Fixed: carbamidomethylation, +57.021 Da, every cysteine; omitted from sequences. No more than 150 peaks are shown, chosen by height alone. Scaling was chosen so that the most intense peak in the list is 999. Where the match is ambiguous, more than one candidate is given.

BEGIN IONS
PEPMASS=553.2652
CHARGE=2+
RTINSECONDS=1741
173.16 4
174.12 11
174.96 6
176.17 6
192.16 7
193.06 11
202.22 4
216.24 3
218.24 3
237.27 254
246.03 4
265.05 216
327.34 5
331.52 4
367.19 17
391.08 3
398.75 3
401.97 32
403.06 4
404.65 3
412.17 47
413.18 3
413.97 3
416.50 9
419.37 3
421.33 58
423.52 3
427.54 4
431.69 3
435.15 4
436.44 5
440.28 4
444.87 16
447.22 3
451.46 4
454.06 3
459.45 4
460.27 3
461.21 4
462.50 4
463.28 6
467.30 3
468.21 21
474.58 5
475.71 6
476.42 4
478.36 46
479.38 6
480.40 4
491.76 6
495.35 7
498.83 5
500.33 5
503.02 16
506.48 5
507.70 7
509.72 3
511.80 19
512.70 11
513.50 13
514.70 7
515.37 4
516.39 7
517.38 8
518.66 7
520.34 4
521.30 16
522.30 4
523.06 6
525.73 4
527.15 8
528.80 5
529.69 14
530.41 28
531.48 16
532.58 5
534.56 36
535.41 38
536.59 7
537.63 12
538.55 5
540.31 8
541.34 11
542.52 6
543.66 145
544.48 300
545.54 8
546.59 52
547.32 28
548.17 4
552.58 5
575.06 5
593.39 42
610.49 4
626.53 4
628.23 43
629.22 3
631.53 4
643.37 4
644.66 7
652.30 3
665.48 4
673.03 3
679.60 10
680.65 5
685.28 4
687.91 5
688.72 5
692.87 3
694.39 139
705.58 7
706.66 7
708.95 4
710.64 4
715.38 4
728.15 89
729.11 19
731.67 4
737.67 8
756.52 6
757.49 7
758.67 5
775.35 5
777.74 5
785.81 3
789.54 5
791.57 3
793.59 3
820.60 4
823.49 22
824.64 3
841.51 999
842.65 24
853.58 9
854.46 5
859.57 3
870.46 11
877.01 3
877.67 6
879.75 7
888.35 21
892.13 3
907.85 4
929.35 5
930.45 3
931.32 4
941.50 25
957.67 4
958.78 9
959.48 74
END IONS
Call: TYFTDM[Oxidation]LAK - secure
Mass error: -0.3 ppm; Intensity explained: 66%; Backbone bonds with an ion: 6 of 8; Residues the ladder does not order: T1-Y2, M6-L7
Explained peaks:
mz,ion
237.27,a2
265.05,b2
412.17,b3
413.18,b3 isotope
421.33,y7^2+
478.36,y4
479.38,y4 isotope
544.48,prec-H2O^2+
593.39,y5
628.23,b5
629.22,b5 isotope
694.39,y6
823.49,y7-H2O
824.64,y7-H2O isotope
841.51,y7
842.65,y7 isotope
888.35,b7
941.50,b8-H2O
959.48,b8

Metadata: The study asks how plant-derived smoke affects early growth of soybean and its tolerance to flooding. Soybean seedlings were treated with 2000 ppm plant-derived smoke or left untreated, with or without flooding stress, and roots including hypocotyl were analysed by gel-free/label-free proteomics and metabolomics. Recorded for this sample: organism: Glycine max. The peptides result from digestion with trypsin. Source instrument: LTQ Orbitrap. The fragment scans are low resolution (about ±0.5 m/z).